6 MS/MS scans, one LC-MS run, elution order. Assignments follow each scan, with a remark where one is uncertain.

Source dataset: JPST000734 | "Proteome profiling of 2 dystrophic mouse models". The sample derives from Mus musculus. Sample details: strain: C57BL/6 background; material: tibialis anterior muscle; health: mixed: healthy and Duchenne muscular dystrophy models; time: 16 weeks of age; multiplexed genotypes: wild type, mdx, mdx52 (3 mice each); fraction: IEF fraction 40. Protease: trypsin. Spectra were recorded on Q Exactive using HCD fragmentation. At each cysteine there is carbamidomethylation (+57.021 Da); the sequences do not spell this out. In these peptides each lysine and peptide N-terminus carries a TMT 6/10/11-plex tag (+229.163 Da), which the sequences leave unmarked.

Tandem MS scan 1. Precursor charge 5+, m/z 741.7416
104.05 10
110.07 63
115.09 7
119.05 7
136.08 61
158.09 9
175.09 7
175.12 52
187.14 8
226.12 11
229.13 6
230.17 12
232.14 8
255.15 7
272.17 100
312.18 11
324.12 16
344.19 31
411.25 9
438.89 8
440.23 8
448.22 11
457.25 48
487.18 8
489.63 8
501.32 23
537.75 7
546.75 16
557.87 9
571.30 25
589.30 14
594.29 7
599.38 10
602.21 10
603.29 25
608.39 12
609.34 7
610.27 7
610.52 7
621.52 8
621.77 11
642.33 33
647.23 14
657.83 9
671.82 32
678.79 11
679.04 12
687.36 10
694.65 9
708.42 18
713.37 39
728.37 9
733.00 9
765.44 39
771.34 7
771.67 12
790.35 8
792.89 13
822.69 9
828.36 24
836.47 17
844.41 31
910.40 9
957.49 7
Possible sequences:
- REGDGTCSLHIESTHGDDDGNYTIMAANPQGR via the M+1 peak, very high
Ions assigned:
m/z 104.05: imm. M
m/z 110.07: imm. H
m/z 136.08: imm. Y
m/z 158.09: y1-NH3
m/z 175.12: y1
m/z 226.12: internal PQ
m/z 229.13: y4++
m/z 230.17: cleaved tag
m/z 232.14: y2
m/z 344.19: b4++
m/z 440.23: y4-NH3
m/z 448.22: b10+++
m/z 457.25: y4
m/z 537.75: b8-H2O++
m/z 546.75: b8++
m/z 571.30: y5
m/z 594.29: b9-H2O++
m/z 603.29: b9++
m/z 642.33: y6
m/z 671.82: b10++
m/z 687.36: b4
m/z 694.65: b17+++
m/z 713.37: y7
m/z 728.37: b11++
m/z 733.00: b18+++
m/z 771.34: b19+++
m/z 771.67: b19+++ M+1
m/z 790.35: b20+++
m/z 792.89: b12++
m/z 828.36: b21+++
m/z 844.41: y8
m/z 957.49: y9

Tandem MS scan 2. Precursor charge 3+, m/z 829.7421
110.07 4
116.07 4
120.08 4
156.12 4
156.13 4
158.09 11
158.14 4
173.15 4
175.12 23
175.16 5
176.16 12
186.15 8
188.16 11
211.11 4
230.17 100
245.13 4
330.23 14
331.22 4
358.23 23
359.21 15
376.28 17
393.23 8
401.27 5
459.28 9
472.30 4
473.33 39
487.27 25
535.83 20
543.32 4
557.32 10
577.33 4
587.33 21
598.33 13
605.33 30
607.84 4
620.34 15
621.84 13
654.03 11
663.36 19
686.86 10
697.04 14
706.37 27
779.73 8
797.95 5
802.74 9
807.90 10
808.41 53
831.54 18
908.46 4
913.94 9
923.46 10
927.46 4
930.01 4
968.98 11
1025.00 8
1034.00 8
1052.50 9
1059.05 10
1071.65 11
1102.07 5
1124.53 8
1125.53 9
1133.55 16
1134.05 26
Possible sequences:
- QEM[Oxidation]GKEEEENE[Methyl]SFGLSR, very low
Ions assigned:
m/z 120.08: imm. F
m/z 158.09: y1-NH3
m/z 175.12: y1
m/z 230.17: cleaved tag
m/z 245.13: y2-NH3
m/z 330.23: a1
m/z 358.23: b1
m/z 459.28: a2
m/z 487.27: b2
m/z 808.41: prec-CH4SO+++
m/z 923.46: y8
m/z 927.46: y14++
m/z 1052.50: y9

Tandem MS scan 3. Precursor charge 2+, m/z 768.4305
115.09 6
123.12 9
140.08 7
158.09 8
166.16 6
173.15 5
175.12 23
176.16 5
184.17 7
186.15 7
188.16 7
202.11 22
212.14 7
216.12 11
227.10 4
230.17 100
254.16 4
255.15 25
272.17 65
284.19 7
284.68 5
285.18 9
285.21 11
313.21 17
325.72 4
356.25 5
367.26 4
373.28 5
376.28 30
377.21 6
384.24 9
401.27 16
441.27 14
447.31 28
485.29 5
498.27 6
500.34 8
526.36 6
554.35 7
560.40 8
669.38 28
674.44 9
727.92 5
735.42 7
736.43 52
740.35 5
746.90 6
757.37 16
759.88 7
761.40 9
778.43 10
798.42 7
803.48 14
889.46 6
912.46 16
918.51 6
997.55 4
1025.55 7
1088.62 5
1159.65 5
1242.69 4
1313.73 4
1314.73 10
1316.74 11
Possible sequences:
- M[Oxidation]AGLDENIAK, high
Ions assigned:
m/z 230.17: cleaved tag
m/z 376.28: y1
m/z 377.21: b1
m/z 384.24: b2-CH4SO
m/z 441.27: b3-CH4SO
m/z 447.31: y2
m/z 554.35: b4-CH4SO
m/z 560.40: y3
m/z 669.38: b5-CH4SO
m/z 674.44: y4
m/z 736.43: prec-CH4SO++
m/z 798.42: b6-CH4SO
m/z 803.48: y5
m/z 912.46: b7-CH4SO
m/z 918.51: y6
m/z 1025.55: b8-CH4SO
m/z 1088.62: y8
m/z 1159.65: y9

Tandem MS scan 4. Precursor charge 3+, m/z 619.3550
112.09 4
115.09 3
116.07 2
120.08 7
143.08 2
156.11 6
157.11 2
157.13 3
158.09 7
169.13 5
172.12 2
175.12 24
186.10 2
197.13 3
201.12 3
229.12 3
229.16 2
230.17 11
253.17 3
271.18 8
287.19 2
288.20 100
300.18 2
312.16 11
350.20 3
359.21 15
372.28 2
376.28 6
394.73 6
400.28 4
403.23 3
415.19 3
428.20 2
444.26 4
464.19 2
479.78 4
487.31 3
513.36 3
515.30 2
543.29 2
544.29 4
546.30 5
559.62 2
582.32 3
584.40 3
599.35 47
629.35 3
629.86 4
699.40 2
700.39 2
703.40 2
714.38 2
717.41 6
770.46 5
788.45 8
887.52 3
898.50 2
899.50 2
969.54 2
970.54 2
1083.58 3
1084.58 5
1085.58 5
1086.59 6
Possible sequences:
- LYGQPVAAGEAAAPRR, low
Ions assigned:
m/z 112.09: imm. R-NH3
m/z 157.11: y1-H2O
m/z 158.09: y1-NH3
m/z 175.12: y1
m/z 230.17: cleaved tag
m/z 788.45: b5
m/z 887.52: b6
m/z 898.50: y9
m/z 899.50: y9 M+1
m/z 969.54: y10
m/z 970.54: y10 M+1

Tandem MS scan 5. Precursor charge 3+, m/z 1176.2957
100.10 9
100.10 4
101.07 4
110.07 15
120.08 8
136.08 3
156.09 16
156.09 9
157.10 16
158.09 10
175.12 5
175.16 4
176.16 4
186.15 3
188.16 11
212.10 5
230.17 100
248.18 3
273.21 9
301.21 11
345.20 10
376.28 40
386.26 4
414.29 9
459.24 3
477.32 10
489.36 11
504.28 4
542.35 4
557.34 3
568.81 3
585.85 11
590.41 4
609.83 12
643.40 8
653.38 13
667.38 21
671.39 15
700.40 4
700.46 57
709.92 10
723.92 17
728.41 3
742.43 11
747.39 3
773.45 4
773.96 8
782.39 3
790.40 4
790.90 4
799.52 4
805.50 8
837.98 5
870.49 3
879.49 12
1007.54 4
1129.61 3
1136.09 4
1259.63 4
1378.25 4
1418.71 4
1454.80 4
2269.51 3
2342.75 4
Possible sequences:
- ALQEAHQQ[Deamidated]TLDDLQAEEDKVNTLTK, very low
- ALQEAHQQTLDDLQ[Deamidated]AEEDKVNTLTK, very low
- ALQEAHQQTLDDLQAEEDKVNTLTK via the M+1 peak, very low
Ions assigned, taking the likeliest candidate:
m/z 101.07: imm. Q
m/z 110.07: imm. H
m/z 230.17: cleaved tag
m/z 273.21: a1
m/z 301.21: b1
m/z 376.28: y1
m/z 414.29: b2
m/z 477.32: y2
m/z 504.28: b7++
m/z 542.35: b3
m/z 590.41: y3
m/z 643.40: a4
m/z 653.38: b4-H2O
m/z 671.39: b4
m/z 742.43: b5
m/z 782.39: b12-NH3++
m/z 790.90: b12++
m/z 805.50: y5
m/z 879.49: b6
m/z 1007.54: b7
m/z 1418.71: b21++

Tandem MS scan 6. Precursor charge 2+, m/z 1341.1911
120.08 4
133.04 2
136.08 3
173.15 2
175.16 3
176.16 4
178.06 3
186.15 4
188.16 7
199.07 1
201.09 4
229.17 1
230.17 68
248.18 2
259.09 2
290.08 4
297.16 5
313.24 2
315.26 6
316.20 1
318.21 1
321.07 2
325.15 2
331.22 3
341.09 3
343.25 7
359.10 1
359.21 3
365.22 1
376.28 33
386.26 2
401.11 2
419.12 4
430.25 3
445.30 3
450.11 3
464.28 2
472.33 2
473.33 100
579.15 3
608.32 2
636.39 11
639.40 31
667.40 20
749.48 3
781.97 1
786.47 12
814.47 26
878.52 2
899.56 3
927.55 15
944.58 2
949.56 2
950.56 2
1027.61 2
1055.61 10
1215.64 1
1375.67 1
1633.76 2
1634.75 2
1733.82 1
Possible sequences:
- LGD[Dehydrated]GLFLQCCEEVAELYPK, high
Ions assigned:
m/z 120.08: imm. F
m/z 133.04: imm. C(cam)
m/z 136.08: imm. Y
m/z 201.09: internal AE
m/z 230.17: cleaved tag
m/z 259.09: internal EE
m/z 290.08: internal CE
m/z 315.26: a1
m/z 321.07: internal CC
m/z 325.15: internal GD[Dehydrated]GL
m/z 343.25: b1
m/z 376.28: y1
m/z 401.11: internal CEE-H2O
m/z 419.12: internal CEE
m/z 450.11: internal CCE
m/z 473.33: y2
m/z 579.15: internal CCEE
m/z 636.39: y3
m/z 639.40: a5
m/z 667.40: b5
m/z 749.48: y4
m/z 786.47: a6
m/z 814.47: b6
m/z 878.52: y5
m/z 899.56: a7
m/z 927.55: b7
m/z 949.56: y6
m/z 950.56: y6 M+1
m/z 1027.61: a8
m/z 1055.61: b8
m/z 1215.64: b9
m/z 1375.67: b10
m/z 1633.76: b12